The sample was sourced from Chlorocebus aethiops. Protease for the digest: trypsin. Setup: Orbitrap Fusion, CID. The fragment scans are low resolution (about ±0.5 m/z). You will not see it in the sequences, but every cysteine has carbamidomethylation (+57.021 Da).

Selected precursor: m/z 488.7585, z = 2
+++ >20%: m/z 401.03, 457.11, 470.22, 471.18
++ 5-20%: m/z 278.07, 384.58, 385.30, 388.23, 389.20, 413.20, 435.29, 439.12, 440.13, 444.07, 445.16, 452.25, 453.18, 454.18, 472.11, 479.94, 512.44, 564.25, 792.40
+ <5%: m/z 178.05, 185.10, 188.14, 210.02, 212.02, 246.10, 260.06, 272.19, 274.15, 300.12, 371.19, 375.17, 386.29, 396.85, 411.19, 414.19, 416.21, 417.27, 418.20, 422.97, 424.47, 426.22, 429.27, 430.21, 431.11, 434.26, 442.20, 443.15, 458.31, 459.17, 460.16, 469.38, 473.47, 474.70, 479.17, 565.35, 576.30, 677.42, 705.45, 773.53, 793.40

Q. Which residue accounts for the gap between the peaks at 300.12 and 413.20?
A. Observed 113.08, residue mass 113.08, matched to leucine or isoleucine (L/I).

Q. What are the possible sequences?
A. LADLYEPR
Reliability: fairly confident

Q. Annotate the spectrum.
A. b2 185.10; b3 300.12; y3 401.03; b4 413.20; b4 M+1 414.19; p-H2O++ 479.94; y4 564.25; y4 M+1 565.35; b5 576.30; b6 705.45; y6 792.40; y6 M+1 793.40